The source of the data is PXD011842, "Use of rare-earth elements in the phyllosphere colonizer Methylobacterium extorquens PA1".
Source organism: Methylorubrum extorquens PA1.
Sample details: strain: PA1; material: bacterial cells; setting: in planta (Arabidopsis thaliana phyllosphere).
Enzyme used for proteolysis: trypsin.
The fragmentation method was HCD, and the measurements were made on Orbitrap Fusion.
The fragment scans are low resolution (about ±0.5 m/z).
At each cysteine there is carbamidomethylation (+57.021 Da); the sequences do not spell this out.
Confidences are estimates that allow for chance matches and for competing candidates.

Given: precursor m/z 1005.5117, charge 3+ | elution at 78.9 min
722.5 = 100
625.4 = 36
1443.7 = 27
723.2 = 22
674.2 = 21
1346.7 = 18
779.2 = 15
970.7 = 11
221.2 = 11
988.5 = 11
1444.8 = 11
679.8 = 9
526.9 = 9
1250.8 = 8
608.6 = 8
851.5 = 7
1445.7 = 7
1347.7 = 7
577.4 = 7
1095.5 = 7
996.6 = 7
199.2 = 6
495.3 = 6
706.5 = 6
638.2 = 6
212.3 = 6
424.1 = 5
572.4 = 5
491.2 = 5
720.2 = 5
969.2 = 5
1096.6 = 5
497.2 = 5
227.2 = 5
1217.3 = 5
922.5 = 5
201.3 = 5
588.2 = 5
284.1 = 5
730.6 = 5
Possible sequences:
#1 GYLSEEATPNLVAILPPPPAGHSAAEAADR (low, 60%)
Fragment matches: 221.2 = b2, 625.4 = y13(2+), 674.2 = y14(2+), 722.5 = y15(2+), 779.2 = y16(2+), 851.5 = b8, 1346.7 = y14, 1347.7 = y14 isotope, 1443.7 = y15, 1444.8 = y15 isotope